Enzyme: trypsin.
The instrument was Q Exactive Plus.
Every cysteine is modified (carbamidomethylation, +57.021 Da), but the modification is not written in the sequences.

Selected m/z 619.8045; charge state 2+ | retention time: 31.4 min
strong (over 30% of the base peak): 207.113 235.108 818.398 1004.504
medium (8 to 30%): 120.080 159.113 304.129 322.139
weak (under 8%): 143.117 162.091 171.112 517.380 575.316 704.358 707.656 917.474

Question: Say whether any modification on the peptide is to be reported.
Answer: Negative.

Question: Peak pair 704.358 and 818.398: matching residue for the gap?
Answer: They sit 114.040 apart, and that matches asparagine (N) (residue mass 114.043).

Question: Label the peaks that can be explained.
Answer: y5 (575.32) | y6 +E (704.36) | y7 +N (818.40) | y8 +V (917.47) | y9 +S (1004.50) | b2 +SF (235.11) | b3 +S (322.14) | b3-H2O (304.13) | a2 (207.11) | immonium F (120.08)

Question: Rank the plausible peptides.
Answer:
* SFSVNENSNLK (firm)

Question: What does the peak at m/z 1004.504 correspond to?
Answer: mz=1004.504; ion=y9; description=the last 9 residues (SVNENSNLK), charge 1+

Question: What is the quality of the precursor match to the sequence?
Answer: Compared with the calculated m/z (619.8042), the error amounts to +0.5 ppm.